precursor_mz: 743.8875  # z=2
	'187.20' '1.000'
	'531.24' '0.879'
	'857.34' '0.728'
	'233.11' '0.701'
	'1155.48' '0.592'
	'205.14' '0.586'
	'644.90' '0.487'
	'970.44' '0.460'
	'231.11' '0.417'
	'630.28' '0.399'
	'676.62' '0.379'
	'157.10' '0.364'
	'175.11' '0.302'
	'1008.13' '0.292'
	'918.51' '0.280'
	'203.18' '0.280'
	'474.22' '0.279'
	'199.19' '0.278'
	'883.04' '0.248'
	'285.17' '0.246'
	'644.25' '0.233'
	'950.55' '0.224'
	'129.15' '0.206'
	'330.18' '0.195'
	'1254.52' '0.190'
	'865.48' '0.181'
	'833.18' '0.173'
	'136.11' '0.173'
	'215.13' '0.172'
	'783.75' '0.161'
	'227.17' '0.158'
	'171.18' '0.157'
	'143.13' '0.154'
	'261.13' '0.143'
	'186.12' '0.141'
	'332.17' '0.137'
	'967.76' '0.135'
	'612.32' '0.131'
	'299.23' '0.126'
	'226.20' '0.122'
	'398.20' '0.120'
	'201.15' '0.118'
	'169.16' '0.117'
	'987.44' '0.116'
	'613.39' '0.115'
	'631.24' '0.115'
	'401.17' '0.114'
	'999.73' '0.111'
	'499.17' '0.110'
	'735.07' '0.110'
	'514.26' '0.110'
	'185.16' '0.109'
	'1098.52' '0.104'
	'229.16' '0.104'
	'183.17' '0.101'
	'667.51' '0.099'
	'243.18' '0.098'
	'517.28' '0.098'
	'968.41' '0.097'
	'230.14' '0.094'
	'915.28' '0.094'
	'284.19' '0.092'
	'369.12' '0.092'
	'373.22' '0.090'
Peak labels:
157.10	y1-H2O
175.11	y1
205.14	a2
215.13	b2-H2O
233.11	b2
332.17	b3
474.22	y4
499.17	b5-H2O
517.28	b5
531.24	y5
612.32	b6-H2O
630.28	y6 or b6
735.07	p-H2O++
857.34	y8
970.44	y9
1098.52	y10
1155.48	y11
1254.52	y12
Best hit: TMVGQLLNVGPSDR (near certain)
Modifications: none
Explained intensity: 42%
Bond coverage: 8 of 13
Measured neutral mass: 1485.760 Da

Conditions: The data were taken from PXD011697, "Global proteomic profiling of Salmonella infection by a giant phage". The origin of the sample is Salmonella phage SPN3US. Conditions of this sample: material: cells; medium: M9CA medium with glucose. The protein sample was treated with trypsin for digestion. Analysis was carried out on Orbitrap Fusion Lumos. Fragment tolerance: 0.5 m/z.